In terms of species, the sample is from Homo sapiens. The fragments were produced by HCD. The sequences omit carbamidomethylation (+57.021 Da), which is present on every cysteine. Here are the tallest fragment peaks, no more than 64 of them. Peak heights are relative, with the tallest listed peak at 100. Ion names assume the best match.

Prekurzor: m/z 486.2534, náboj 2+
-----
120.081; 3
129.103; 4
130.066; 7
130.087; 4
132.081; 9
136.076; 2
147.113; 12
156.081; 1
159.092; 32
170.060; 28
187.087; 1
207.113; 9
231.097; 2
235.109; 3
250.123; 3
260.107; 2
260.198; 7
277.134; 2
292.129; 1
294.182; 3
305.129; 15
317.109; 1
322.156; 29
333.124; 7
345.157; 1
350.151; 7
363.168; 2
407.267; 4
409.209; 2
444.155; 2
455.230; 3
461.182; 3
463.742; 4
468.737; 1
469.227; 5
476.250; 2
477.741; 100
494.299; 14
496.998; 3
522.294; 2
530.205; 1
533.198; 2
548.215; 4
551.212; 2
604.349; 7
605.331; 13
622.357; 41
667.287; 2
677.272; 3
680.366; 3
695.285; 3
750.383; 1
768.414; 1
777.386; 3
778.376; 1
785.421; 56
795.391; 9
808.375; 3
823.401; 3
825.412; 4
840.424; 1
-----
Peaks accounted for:
147.113 → y1 +K
260.198 → y2 +L
407.267 → y3 +F
494.299 → y4 +S
622.357 → y5 +Q
785.421 → y6 +Y
350.151 → b2 +WY
129.103 → y1-H2O
130.087 → y1-NH3
604.349 → y5-H2O
605.331 → y5-NH3
461.182 → b3-NH3
548.215 → b4-NH3
695.285 → b5-NH3
808.375 → b6-NH3
322.156 → a2
477.741 → parent-NH3^2
207.113 → internal SF-CO
235.109 → internal SF
292.129 → internal YQ
345.157 → internal QSF-H2O
363.168 → internal QSF
476.250 → internal QSFL
120.081 → imm F
136.076 → imm Y
159.092 → imm W
Sequence: WYQSFLK
Match confidence: 0.99
Close rivals: none in contention
Modified residues: none
Calculated mass: 970.4913 Da
Intensity explained: 72%
Cleavages seen: 6 of 6
From protein: Recoverin (RCVRN, P35243)
Residues: 31-37
Precursor neutral mass: 970.492 Da
Stretches of unproven order: none